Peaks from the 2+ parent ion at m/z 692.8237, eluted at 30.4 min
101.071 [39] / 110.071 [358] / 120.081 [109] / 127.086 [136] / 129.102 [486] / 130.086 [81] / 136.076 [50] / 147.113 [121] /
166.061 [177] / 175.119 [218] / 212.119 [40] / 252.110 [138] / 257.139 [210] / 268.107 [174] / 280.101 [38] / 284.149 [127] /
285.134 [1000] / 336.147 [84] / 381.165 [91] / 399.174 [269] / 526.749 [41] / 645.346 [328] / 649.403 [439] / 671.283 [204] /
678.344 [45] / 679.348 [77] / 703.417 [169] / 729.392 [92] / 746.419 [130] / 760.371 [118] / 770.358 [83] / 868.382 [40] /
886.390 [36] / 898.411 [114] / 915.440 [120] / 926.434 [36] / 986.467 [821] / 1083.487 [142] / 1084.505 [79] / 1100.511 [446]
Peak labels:
175.119  y1 +R
645.346  y5
760.371  y6 +D
986.467  y8 +PE
1100.511  y9 +N
285.134  b2 +FH
399.174  b3 +N
1083.487  y9-NH3
381.165  b3-H2O
257.139  a2
252.110  int HN
110.071  imm. H
120.081  imm. F
136.076  imm. Y
ID: FHNPEDYGHLR (99%)
Monoisotopic mass: 1383.6320 Da; Explained intensity: 57%; Cleavages seen: 5 of 10; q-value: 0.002; Species: Dreissena polymorpha

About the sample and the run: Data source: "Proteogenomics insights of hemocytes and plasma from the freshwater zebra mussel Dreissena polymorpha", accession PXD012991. Source organism: Dreissena polymorpha. Enzyme used for proteolysis: trypsin. Acquired on Q Exactive.